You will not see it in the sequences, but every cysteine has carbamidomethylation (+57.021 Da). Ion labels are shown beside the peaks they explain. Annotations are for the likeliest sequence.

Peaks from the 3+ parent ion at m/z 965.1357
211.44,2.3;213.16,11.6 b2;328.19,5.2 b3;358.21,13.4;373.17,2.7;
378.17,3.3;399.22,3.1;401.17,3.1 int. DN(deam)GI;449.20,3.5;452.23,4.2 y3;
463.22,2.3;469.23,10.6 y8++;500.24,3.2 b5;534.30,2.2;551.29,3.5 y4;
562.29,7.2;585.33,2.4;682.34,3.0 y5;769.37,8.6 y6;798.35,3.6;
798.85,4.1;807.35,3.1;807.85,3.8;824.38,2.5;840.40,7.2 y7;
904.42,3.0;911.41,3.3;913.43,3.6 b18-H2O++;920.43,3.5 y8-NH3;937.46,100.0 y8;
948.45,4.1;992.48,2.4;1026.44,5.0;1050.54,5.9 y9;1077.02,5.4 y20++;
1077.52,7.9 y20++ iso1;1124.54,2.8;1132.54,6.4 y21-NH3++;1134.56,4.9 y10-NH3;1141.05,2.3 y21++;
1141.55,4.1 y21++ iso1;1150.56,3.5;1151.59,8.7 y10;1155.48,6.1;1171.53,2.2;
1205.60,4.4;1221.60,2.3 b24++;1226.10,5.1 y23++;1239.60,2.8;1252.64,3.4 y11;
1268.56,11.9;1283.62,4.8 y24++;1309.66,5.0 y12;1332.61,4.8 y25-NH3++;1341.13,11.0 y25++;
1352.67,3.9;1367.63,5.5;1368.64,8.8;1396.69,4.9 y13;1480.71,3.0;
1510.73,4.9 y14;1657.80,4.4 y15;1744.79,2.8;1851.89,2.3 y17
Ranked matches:
#1 LVDN(deam)GIQGMLGHFNSGTTIPASMVYNR [99%]
Mods: deamidation on N4 | Precursor error: -1.6 ppm | Source protein: ABC-type transporter, periplasmic component: HAAT family (H16_A3630, Q0K5N4) | Species: Cupriavidus necator | Measured neutral mass: 2892.385 Da

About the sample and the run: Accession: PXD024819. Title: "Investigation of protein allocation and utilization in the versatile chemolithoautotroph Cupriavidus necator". The sample was sourced from Cupriavidus necator H16. The sample: strain: H16 (DSM 428); genome: GCA_000009285.2; material: whole cells; setting: chemostat steady state; medium: minimal medium, ammonium limitation (fructose carbon source); dilution rate: 0.25 per hour. The digestion used trypsin. Acquired on Q Exactive HF with HCD.